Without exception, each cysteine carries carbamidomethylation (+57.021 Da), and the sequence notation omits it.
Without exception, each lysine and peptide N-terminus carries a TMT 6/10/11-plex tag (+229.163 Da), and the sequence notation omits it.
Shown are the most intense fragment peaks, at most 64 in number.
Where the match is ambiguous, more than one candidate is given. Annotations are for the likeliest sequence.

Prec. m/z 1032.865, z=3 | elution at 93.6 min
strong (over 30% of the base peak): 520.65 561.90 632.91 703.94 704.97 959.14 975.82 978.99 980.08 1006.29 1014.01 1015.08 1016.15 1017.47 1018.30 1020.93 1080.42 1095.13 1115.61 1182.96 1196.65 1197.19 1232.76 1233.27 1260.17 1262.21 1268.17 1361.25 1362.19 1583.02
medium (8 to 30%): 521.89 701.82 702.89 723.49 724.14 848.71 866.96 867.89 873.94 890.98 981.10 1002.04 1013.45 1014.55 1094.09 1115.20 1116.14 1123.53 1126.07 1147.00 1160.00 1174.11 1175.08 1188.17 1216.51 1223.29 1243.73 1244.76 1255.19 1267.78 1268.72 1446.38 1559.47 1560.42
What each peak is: 561.90 -> y3 | 632.91 -> y4 | 703.94 -> y5 | 704.97 -> y5 isotope | 723.49 -> b12++ | 980.08 -> y7 | 981.10 -> y7 isotope | 1002.04 -> y17++ | 1094.09 -> b8 | 1095.13 -> y8 | 1115.61 -> b19++ | 1182.96 -> y20++ | 1197.19 -> b20++ | 1223.29 -> y9 | 1232.76 -> b21++ | 1262.21 -> b10 | 1268.17 -> b22++ | 1361.25 -> b24++ | 1446.38 -> b12 | 1559.47 -> b13
Possible peptides: {"DDVSSFVDPALALQDAQDLYAAGEK": "99%"}
Share of listed intensity explained: 36%
Bond coverage: 13 of 24
Protein's organism: Homo sapiens
Residues the ladder does not order: D1-S5, F6-D8, P9-A10, L11-A12, Q14-A16, G23-E24

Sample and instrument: The material is from Homo sapiens. Capsules decellularized, lysed in SDS, S-trap trypsin digestion, TMT 11-plex labeling, pH 9 reversed-phase step elution by ACN percentage, then low-pH C18 nanoLC on Orbitrap Fusion with MS3 reporter detection. Experimental condition: material: lens capsule; fraction: 21% acetonitrile elution step. The digest was prepared with trypsin. Acquired on Orbitrap Fusion with CID. The fragment scans are low resolution (about ±0.5 m/z).